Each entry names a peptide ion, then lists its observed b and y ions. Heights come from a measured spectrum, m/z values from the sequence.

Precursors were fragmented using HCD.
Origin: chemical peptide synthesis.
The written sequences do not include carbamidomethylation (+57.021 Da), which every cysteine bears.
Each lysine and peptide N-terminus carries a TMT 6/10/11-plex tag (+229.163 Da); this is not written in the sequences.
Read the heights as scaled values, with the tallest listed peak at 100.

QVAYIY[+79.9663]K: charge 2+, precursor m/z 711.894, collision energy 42
358.229, 100.0 (b1); 376.276, 27.0 (y1)
457.297, 48.0 (b2); 528.334, 53.0 (b3)
619.305, 23.0 (y2); 691.398, 33.0 (b4)
732.389, 14.0 (y3); 804.482, 12.0 (b5)
895.453, 12.0 (y4); 966.490, 11.0 (y5)
1047.511, 2.0 (b6); 1065.558, 6.0 (y6)

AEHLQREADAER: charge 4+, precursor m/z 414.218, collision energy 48
175.119, 75.0 (y1); 284.158, 11.0 (b3^2)
301.207, 81.0 (b1); 304.162, 9.0 (y2)
340.700, 2.0 (b4^2); 375.199, 44.0 (y3)
404.729, 2.0 (b5^2); 423.707, 2.0 (y7^2)
430.250, 100.0 (b2); 487.736, 4.0 (y8^2)
490.226, 10.0 (y4); 544.278, 5.0 (y9^2)
561.263, 11.0 (y5); 567.309, 21.0 (b3)
640.333, 2.0 (b9^2); 680.393, 3.0 (b4)
690.305, 9.0 (y6)

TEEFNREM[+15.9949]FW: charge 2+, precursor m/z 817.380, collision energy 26
205.097, 25.3 (y1); 331.218, 36.0 (b1)
352.166, 64.0 (y2); 460.260, 77.3 (b2)
503.761, 38.7 (b6^2); 568.283, 58.6 (b7^2)
589.303, 78.7 (b3); 641.800, 66.7 (b8^2)
715.335, 100.0 (b9^2); 736.371, 44.0 (b4)
850.414, 33.3 (b5); 898.388, 16.0 (y6)
1006.516, 17.3 (b6); 1045.456, 30.7 (y7)
1174.499, 52.0 (y8); 1303.541, 33.3 (y9)